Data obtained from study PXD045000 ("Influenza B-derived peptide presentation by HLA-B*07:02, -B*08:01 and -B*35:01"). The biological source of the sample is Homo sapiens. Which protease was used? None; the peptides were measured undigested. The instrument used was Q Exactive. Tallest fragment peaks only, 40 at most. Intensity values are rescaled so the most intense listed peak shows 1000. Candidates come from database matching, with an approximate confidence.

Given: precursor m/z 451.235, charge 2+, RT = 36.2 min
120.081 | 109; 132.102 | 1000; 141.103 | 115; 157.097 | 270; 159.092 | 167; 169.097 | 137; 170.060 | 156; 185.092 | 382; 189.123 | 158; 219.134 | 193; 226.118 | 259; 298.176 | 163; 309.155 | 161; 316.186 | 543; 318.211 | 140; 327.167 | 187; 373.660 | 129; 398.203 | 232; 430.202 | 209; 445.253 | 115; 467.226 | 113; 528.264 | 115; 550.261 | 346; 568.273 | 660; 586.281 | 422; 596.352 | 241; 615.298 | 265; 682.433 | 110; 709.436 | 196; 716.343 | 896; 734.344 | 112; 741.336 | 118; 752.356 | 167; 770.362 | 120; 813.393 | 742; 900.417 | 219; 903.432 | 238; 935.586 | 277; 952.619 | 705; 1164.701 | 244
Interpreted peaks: 132.102 = y1 +L | 219.134 = y2 +S | 316.186 = y3 +P | 169.097 = b2 +AP | 398.203 = b4 +QT | 586.281 = b6 +ST | 770.362 = b8 +PS | 298.176 = y3-H2O | 716.343 = y7-NH3 | 813.393 = y8-NH3 | 467.226 = b5-H2O | 568.273 = b6-H2O | 752.356 = b8-H2O | 141.103 = a2 | 157.097 = internal PS-CO | 185.092 = internal PS | 226.118 = internal PQ | 309.155 = internal PQT-H2O | 327.167 = internal PQT
Top candidate: APQTSTPSL
Estimated probability: 99%
Next best: nothing close
Modified residues: none | Chemical formula: C38H64N10O15 | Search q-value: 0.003 | Protein's organism: Homo sapiens | Precursor neutral mass: 900.455 Da